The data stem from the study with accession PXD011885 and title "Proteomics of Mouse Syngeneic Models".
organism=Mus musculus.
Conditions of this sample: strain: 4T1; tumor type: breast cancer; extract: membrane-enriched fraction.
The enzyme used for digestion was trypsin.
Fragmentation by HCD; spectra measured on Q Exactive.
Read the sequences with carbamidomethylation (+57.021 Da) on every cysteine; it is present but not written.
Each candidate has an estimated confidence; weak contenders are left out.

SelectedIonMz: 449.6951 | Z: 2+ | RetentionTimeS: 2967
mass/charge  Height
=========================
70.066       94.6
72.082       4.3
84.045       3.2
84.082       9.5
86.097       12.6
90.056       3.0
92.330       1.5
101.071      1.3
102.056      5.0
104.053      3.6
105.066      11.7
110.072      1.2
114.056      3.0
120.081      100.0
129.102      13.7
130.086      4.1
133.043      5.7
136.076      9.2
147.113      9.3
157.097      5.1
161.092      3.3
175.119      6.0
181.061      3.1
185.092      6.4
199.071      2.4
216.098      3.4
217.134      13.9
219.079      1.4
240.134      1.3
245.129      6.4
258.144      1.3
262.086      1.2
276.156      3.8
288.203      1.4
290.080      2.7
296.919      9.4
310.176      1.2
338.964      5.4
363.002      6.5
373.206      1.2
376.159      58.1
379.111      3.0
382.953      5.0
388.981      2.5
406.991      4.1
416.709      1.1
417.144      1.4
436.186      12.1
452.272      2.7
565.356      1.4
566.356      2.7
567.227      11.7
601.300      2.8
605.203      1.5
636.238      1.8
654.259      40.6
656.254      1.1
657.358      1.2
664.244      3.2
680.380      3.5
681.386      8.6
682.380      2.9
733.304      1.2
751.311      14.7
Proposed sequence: FPSMCEK (very high)
Modified residues: only the fixed ones
Calculated monoisotopic mass: 897.3725 Da
Backbone bonds with an ion: 6 of 6
Observed mass: 897.376 Da
Order not fixed by the main ion series: none
Assignments: immonium P 70.07, immonium E-18 84.05, immonium K-17 84.08, immonium E 102.06, immonium M 104.05, immonium F 120.08, y1-18 129.10, y1-17 130.09, immonium C(cam) 133.04, y1 147.11, int(PS-28) 157.10, int(PS) 185.09, a2 217.13, int(SM) 219.08, b2 245.13, y2-18 258.14, int(CE-28) 262.09, y2 276.16, int(CE) 290.08, y6^2 376.16, int(SMC) 379.11, y3 436.19, y4 567.23, int(PSMCE) 605.20, y5 654.26, y6-18 733.30, y6 751.31